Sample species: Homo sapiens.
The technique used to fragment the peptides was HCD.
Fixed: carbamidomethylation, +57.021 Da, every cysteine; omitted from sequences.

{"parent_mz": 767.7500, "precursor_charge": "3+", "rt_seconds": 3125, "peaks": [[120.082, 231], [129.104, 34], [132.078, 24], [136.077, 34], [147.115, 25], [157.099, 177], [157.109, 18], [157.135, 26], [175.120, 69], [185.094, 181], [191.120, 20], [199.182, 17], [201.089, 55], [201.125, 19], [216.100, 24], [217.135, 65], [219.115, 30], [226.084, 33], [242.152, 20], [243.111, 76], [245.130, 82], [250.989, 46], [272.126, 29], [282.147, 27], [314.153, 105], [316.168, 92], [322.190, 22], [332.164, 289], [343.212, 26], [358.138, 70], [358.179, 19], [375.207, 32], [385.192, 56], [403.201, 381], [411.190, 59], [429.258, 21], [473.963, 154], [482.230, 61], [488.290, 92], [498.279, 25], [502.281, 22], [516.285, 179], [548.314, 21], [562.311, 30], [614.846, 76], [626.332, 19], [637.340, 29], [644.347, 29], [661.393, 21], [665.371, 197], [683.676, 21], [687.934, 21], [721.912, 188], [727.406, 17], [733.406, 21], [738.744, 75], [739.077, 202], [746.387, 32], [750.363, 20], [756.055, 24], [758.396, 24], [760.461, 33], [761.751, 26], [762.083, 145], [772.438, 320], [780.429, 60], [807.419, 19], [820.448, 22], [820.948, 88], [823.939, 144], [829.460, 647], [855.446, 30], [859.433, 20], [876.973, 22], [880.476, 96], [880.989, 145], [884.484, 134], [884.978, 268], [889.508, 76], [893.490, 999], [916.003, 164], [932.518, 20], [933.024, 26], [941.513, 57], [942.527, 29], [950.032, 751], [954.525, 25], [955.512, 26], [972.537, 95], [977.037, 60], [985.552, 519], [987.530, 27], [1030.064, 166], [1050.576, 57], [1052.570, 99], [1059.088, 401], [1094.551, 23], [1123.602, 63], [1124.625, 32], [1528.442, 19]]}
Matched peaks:
mz,ion
175.12,y1
343.21,y3
614.85,y12^2+
665.37,y13^2+
721.91,y14^2+
772.44,y15^2+
829.46,y16^2+
893.49,y17^2+
950.03,y18^2+
985.55,y19^2+
1059.09,y20^2+
738.74,y21^3+
185.09,b2
332.16,b3
403.20,b4
516.29,b5
644.35,b6
758.40,b7
859.43,b8
157.11,y1-H2O
855.45,y8-NH3
954.53,y9-NH3
1124.63,y11-NH3
820.45,y16-H2O^2+
820.95,y16-NH3^2+
884.48,y17-H2O^2+
884.98,y17-NH3^2+
941.51,y18-NH3^2+
977.04,y19-NH3^2+
1050.58,y20-NH3^2+
314.15,b3-H2O
385.19,b4-H2O
498.28,b5-H2O
626.33,b6-H2O
157.10,a2
375.21,a4
488.29,a5
761.75,prec-H2O^3+
762.08,prec-NH3^3+
191.12,internal-FA-CO
216.10,internal-NT
217.14,internal-PF-CO
219.12,internal-FA
242.15,internal-LQ
243.11,internal-QN
245.13,internal-PF
316.17,internal-PFA
120.08,F immonium
Peptide: SPFALQNTITSGIVSSAQRPAR
Match confidence: strong
Alternatives: none in contention
Precursor mass error: +1.9 ppm
Cleavages seen: 12 of 21
From protein: Serine protease HTRA2, mitochondrial (HTRA2, O43464)
Species: Homo sapiens
Measured neutral mass: 2300.228 Da